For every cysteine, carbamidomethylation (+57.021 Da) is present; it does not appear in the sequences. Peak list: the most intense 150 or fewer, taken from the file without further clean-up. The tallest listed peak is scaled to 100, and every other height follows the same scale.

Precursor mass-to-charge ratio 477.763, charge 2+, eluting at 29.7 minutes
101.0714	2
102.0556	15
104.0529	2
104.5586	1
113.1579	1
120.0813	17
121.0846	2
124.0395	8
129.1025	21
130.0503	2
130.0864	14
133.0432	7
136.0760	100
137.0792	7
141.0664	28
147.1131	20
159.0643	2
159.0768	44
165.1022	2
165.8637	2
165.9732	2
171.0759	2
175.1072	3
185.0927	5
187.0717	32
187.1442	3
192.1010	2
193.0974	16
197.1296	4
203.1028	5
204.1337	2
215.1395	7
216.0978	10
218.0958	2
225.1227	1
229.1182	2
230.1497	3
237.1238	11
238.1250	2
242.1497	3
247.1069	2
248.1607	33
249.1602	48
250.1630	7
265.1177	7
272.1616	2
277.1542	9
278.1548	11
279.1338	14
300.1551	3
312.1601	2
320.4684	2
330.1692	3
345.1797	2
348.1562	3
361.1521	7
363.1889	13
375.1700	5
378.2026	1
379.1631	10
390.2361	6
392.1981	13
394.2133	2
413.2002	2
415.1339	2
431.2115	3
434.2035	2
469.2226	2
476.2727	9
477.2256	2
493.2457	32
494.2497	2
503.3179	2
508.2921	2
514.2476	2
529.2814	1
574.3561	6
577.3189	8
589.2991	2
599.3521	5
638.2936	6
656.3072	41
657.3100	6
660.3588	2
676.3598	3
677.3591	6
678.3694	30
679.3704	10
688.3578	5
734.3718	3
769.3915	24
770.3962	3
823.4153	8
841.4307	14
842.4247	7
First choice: IYTTLDTK (almost certain)
Modified residues: none
Monoisotopic mass: 953.5070 Da
Bond coverage: 6 of 7
Precursor neutral mass: 953.511 Da
Order taken from the database: T4-L5
Peak annotations: [(129.1025, "y1-H2O+"), (130.0864, "y1-NH3+"), (136.0760, "imm Y"), (137.0792, "imm Y iso1"), (147.1131, "y1+"), (230.1497, "y2-H2O+"), (248.1607, "y2+"), (249.1602, "a2+"), (250.1630, "a2+ iso1"), (277.1542, "b2+"), (330.1692, "int. TLD"), (345.1797, "y3-H2O+"), (363.1889, "y3+"), (378.2026, "b3+"), (431.2115, "int. TTLD"), (577.3189, "y5+"), (660.3588, "y6-H2O+"), (678.3694, "y6+"), (679.3704, "y6+ iso1"), (823.4153, "y7-H2O+"), (841.4307, "y7+")]
Likely interfering peptide: GELYTNMK/2 at m/z 478.23, with b2+ 187.0717, y2+ 278.1548, b3+ 300.1551, y3+ 392.1981, y4+ 493.2457, y5+ 656.3072, y6+ 769.3915

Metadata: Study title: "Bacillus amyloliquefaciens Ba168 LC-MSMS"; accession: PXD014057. Sample: Bacillus amyloliquefaciens. Culture supernatant proteins precipitated with ammonium sulfate, FASP digestion with trypsin, C18 desalting; nanoLC-MS/MS on C18 (60 min gradient) with Q Exactive, positive mode, data-dependent top10 HCD. The peptides come from proteins digested with trypsin. Spectra were acquired on Q Exactive.